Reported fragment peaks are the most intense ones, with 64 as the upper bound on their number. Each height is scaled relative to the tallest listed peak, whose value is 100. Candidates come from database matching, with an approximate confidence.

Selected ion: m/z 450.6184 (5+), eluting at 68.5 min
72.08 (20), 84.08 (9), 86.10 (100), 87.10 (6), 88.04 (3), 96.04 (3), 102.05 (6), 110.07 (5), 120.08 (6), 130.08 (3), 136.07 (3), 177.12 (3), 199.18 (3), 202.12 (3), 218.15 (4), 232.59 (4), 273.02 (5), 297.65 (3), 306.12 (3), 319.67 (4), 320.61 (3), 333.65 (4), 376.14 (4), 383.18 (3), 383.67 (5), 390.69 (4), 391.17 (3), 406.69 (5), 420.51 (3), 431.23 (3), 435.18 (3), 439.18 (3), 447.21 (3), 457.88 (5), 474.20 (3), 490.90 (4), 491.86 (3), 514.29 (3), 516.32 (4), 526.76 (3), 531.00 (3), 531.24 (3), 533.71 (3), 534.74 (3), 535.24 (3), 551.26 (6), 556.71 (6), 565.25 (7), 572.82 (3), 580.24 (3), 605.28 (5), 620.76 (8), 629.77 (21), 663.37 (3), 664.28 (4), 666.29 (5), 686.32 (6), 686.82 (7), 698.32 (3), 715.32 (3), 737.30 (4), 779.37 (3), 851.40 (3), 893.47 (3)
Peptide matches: {"LGEHNIDVLEGNEQFINAAK with a potassium ion in place of a proton (+37.956 Da); the site is not settled": 0.40}
Measured neutral mass: 2248.056 Da
Ion assignments: imm V = 72.08 | imm K-NH3 = 84.08 | imm L/I = 86.10 | imm H = 110.07 | imm F = 120.08 | y1-NH3 = 130.08 | y4²⁺ = 202.12 | y2 = 218.15 | precursor-NH3⁵⁺ = 447.21 | y5 = 516.32 | b5 = 551.26 | y10²⁺ = 565.25 | y11-H2O²⁺ = 620.76 | y11²⁺ = 629.77 | y6 = 663.37 | y12²⁺ = 686.32 | y12²⁺ iso1 = 686.82 | b7 = 779.37

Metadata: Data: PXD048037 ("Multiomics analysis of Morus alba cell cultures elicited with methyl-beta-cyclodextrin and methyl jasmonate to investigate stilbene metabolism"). Species: Morus alba. Conditions of this sample: material: suspension culture cells; extract: total protein, phenol extraction, tryptic digest. Proteins were cut into peptides with trypsin. The fragmentation method was CID, and the measurements were made on 6550 iFunnel Q-TOF LC/MS.